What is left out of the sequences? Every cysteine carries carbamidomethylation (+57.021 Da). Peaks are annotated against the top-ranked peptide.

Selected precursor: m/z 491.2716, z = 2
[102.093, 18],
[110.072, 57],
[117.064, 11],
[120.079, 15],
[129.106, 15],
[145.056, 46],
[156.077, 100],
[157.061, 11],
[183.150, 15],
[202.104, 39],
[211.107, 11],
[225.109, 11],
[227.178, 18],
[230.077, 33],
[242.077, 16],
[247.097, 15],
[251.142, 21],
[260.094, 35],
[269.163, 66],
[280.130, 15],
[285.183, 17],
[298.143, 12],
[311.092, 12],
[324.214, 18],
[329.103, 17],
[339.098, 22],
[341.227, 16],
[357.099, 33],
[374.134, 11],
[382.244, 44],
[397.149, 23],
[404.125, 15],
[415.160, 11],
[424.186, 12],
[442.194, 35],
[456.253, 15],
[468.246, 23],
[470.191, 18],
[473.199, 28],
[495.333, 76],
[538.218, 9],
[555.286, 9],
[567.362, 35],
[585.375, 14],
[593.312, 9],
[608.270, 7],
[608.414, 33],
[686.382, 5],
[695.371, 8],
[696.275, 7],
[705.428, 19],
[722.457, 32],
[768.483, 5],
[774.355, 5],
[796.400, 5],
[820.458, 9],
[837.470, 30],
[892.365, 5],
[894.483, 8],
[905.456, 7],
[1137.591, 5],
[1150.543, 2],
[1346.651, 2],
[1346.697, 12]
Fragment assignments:
| m/z | ion |
|---|---|
| 156.077 | y1 |
| 269.163 | y2 |
| 382.244 | y3 |
| 495.333 | y4 |
| 608.414 | y5 |
| 722.457 | y6 |
| 837.470 | y7 |
| 374.134 | b4 |
| 705.428 | y6-NH3 |
| 820.458 | y7-NH3 |
| 242.077 | b3-H2O |
| 357.099 | b4-NH3 |
| 470.191 | b5-NH3 |
| 695.371 | b7-H2O |
| 117.064 | a2 |
| 227.178 | internal LL |
| 230.077 | internal DN |
| 110.072 | imm H |
Sequence: SGDNLLLLH, secure, 99%
PTMs: none
Chemical formula: C43H72N12O14
Matched intensity: 47%
Backbone bonds with an ion: 7 of 8
Neutral mass: 980.529 Da
Peptide ends: one end was not made by the enzyme

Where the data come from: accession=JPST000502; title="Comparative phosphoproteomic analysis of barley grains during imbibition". Experimental condition: organism: Hordeum vulgare; strain: Golden Promise; material: embryo; extract: phosphopeptide enrichment (HAMMOC, titania). The proteins underwent trypsin digestion. The measurements were made on TripleTOF 5600.